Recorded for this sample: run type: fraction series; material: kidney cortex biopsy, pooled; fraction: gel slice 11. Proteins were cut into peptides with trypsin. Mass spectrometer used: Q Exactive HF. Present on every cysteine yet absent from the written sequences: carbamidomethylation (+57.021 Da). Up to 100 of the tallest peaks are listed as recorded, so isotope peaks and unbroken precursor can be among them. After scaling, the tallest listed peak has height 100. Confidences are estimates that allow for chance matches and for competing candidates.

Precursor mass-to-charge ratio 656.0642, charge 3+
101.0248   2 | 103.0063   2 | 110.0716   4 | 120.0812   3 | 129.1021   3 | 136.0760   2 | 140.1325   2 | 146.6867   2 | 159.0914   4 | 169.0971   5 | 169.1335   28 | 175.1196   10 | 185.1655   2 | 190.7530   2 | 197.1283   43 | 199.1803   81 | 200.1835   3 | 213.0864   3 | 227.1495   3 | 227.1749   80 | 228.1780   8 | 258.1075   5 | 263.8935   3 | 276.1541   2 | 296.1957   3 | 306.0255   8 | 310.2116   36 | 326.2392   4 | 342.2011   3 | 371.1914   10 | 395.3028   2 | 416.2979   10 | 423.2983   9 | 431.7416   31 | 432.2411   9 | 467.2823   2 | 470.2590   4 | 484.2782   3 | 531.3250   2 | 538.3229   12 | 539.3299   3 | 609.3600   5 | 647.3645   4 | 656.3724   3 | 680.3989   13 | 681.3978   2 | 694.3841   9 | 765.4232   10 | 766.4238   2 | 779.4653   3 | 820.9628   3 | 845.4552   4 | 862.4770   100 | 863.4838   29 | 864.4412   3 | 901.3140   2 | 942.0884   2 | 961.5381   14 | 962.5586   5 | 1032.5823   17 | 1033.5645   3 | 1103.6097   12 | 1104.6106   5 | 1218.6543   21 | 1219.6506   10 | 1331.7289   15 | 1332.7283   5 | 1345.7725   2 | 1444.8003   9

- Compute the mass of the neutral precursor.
  Take the m/z, subtract 1.00728, multiply what remains by 3, and you get 1965.171 Da.

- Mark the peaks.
  175.1196: y1, 416.2979: y3, 531.3250: y4, 694.3841: y5, 765.4232: y6, 862.4770: y7, 431.7416: y7++, 961.5381: y8, 1032.5823: y9, 1103.6097: y10, 1218.6543: y11, 1331.7289: y12, 1444.8003: y13, 820.9628: y15++, 227.1749: b2, 326.2392: b3, 423.2983: b4, 845.4552: y7-NH3, 199.1803: a2, 395.3028: a4, 169.0971: PA internal, 169.1335: VP-CO internal, 197.1283: VP internal, 258.1075: DAA internal, 296.1957: VPV internal, 310.2116: IVP internal, 342.2011: LLD internal, 371.1914: LDAA internal, 538.3229: PVLLD internal, 609.3600: PVLLDA internal, 136.0760: imm. Y, 200.1835: a2 isotope, 228.1780: b2 isotope, 432.2411: y7++ isotope, 539.3299: PVLLD internal isotope, 766.4238: y6 isotope, 863.4838: y7 isotope, 1104.6106: y10 isotope, 1219.6506: y11 isotope, 1332.7283: y12 isotope

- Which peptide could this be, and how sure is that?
  LIVPVLLDAAVPAYDKIR
P(correct): 99%

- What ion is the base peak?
  It is y7 at m/z 862.4770: the last 7 residues (PAYDKIR), charge 1+.